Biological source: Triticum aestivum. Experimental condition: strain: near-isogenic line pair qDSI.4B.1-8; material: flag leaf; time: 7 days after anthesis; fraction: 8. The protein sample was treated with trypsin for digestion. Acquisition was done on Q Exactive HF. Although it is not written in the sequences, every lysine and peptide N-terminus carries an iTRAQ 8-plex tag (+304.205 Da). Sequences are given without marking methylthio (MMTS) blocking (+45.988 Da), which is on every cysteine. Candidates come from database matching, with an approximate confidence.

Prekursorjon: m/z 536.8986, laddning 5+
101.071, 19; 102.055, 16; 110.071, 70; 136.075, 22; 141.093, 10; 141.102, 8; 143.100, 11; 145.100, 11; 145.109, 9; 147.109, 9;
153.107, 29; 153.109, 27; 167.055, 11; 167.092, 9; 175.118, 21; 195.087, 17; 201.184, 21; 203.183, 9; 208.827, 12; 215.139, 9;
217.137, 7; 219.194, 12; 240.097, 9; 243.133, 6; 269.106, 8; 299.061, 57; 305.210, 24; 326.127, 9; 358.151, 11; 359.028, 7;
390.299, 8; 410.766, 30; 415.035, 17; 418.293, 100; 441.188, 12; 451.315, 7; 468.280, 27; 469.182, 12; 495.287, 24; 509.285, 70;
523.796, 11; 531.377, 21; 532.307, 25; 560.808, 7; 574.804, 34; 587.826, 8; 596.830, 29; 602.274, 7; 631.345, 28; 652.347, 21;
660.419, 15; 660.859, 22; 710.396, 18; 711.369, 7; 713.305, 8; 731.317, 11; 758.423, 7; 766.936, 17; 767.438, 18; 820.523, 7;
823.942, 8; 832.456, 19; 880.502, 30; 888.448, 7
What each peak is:
418.293: b(1)
509.285: b(6)^2
110.071: immonium H
574.804: b(7)^2
880.502: b(5)
410.766: y(4)^2
596.830: y(7)^2
631.345: b(8)^2
468.280: y(5)^2
532.307: y(6)^2
305.210: cleaved tag
660.859: y(8)^2
136.075: immonium Y
652.347: y(8)-17^2
175.118: y(1)
531.377: b(2)
832.456: y(11)^2
101.071: immonium Q
710.396: y(9)^2
767.438: y(10)^2 13C
766.936: y(10)^2
195.087: internal-GH
102.055: immonium E
660.419: b(3)
523.796: y(6)-17^2
358.151: internal-YGH
326.127: internal-GHM
215.139: internal-LE-28
167.092: internal-GH-28
823.942: y(11)-17^2
587.826: y(7)-18^2
390.299: a(1)
269.106: internal-HM
820.523: y(4)
758.423: y(10)-17^2
243.133: internal-LE
Leading candidate: LLEYGHMLVQEQDNVKR, confident, 99%
PTMs: only the fixed ones; Calculated monoisotopic mass: 2679.4628 Da; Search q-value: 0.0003; Neutral mass: 2679.457 Da